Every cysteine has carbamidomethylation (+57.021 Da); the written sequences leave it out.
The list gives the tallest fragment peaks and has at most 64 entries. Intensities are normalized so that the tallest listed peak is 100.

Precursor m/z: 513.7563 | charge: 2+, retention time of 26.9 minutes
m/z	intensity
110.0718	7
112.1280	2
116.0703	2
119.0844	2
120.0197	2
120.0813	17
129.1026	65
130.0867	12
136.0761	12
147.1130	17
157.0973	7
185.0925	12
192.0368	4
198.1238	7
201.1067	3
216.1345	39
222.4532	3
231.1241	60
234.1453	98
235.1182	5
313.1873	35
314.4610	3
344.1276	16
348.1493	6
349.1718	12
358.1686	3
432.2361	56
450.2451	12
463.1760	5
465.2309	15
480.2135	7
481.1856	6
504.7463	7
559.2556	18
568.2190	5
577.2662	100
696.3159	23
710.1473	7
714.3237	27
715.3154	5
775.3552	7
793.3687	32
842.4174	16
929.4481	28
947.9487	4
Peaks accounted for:
147.1130: y1 +K
234.1453: y2 +S
349.1718: y3 +D
480.2135: y4 +M
577.2662: y5 +P
714.3237: y6 +H
842.4174: y7 +K
929.4481: y8 +S
465.2309: y8^2+
185.0925: b2 +PS
313.1873: b3 +K
450.2451: b4 +H
793.3687: b7 +PMD
129.1026: y1-18
130.0867: y1-17
216.1345: y2-18
559.2556: y5-18
696.3159: y6-18
432.2361: b4-18
775.3552: b7-18
157.0973: a2
504.7463: parent-18^2+
235.1182: int. HP
344.1276: int. PMD
481.1856: int. HPMD
110.0718: imm. H
Possible sequences: {"PSKHPMDSK": "99%"}
Chemical formula: C43H71N13O14S | Precursor error: +1.6 ppm | Intensity explained: 82% | Bonds covered: 8 of 8 | Protein match: Uncharacterized protein KIAA0930 (KIAA0930, Q6ICG6) | Protein positions: 144-152 | Residues the ladder does not order: none

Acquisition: organism=Homo sapiens. Fragment ions were generated by HCD.